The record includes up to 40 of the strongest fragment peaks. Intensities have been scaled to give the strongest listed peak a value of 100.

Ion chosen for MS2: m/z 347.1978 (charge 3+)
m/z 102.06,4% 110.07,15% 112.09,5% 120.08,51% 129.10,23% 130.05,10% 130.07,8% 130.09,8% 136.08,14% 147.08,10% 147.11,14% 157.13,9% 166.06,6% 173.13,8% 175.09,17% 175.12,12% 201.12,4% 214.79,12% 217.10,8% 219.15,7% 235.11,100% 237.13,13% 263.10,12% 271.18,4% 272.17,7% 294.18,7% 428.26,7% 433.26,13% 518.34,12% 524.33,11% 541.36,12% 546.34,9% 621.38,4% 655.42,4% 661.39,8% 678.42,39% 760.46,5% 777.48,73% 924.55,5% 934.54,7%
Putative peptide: DFVHLRPR (prob. 99%)
Chemical formula: C47H74N16O11 | Calculated monoisotopic mass: 1038.5723 Da | Error: -0.7 ppm | Matched intensity: 62% | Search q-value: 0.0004 | Stretches of unproven order: L5-R6
Fragment ions: 235.11 -> a2 | 777.48 -> y6 | 120.08 -> imm F | 678.42 -> y5 | 110.07 -> imm H | 237.13 -> internal VH | 175.12 -> y1 | 263.10 -> b2 | 541.36 -> y4 | 524.33 -> y4-NH3 | 661.39 -> y5-NH3 | 272.17 -> y2 | 924.55 -> y7 | 760.46 -> y6-NH3 | 112.09 -> imm R-NH3 | 271.18 -> y4++

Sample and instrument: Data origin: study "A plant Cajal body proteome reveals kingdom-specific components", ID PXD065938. Organism: Nicotiana benthamiana. Sample details: material: leaf; extract: streptavidin-enriched biotinylated proteins; treatment: biotin labelling; method: Q Exactive HF, top7; pooled peak list. The protease used was trypsin. These are deconvoluted peaks, so an ion of higher charge, the precursor included, can appear at its 1+ m/z.